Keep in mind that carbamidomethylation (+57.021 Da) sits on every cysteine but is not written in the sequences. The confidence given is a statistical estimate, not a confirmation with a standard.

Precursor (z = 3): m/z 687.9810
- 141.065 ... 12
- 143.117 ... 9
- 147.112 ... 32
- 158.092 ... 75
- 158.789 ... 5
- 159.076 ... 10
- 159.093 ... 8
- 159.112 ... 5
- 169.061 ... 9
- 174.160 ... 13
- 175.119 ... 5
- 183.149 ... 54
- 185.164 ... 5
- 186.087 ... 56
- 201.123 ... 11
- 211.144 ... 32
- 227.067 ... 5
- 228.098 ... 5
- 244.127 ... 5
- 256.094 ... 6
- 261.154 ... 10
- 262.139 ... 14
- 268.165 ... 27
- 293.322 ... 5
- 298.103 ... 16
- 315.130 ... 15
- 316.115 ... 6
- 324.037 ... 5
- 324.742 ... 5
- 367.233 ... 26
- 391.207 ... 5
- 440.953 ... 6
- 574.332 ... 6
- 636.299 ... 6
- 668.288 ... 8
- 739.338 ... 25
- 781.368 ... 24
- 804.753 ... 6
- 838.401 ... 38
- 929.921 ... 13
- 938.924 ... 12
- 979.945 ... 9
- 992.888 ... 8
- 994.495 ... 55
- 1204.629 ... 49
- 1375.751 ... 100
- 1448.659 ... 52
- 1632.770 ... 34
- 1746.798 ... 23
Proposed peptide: NAEDALLDITREDGGDDN[Deamidated]K
Reliability: 85%
Not ruled out: none
Modifications: deamidation on N18; Elemental formula: C82H132N24O38; Calculated mass: 2060.9134 Da; Error: +3.7 ppm; Intensity explained: 38%; Bonds covered: 8 of 18; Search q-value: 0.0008; From protein: Nuclear anchorage protein 1 (anc-1, Q9N4M4); Organism: Caenorhabditis elegans
Peak identities:
a2: 158.092
b2: 186.087
y13: 1448.659
y15: 1632.770
y1: 147.112
y14++: 781.368
b3-NH3: 298.103
b3: 315.130
y2: 262.139
y17-H2O++: 929.921
y17++: 938.924
b2-NH3: 169.061
y12++: 668.288
internal-AED: 316.115
y2-H2O: 244.127

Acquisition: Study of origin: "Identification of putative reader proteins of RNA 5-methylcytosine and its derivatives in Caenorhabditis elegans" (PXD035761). This sample is of Caenorhabditis elegans origin. The proteins were cleaved with trypsin. The peptides were measured on Q Exactive. Fragment m/z values are singly charged equivalents where a charge could be assigned, and as recorded otherwise.